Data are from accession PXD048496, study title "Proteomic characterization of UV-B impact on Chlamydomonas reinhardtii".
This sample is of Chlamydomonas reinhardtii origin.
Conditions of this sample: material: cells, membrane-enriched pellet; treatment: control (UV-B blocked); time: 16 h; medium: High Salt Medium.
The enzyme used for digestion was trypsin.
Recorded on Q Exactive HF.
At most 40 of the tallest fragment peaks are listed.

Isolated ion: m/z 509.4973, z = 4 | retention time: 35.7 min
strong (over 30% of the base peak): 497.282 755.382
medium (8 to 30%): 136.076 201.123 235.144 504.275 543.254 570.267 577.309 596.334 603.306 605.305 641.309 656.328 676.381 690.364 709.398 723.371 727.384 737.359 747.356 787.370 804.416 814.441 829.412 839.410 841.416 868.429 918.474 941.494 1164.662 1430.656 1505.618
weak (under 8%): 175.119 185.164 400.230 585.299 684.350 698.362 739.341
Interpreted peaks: 136.08 immonium Y, 175.12 y1, 185.16 a2, 570.27 y4, 577.31 y5-CH4SO, 641.31 y5, 737.36 y6-NH3, 747.36 y12^2+, 868.43 y7, 941.49 y8-CH4SO
Proposed peptides:
1. VLDDVSTHYHNLATM[+15.9949]FR	fairly high, 90%
Mods: oxidation on M15; Chemical formula: C89H135N25O28S; Explained intensity: 21%; Observed mass: 2033.960 Da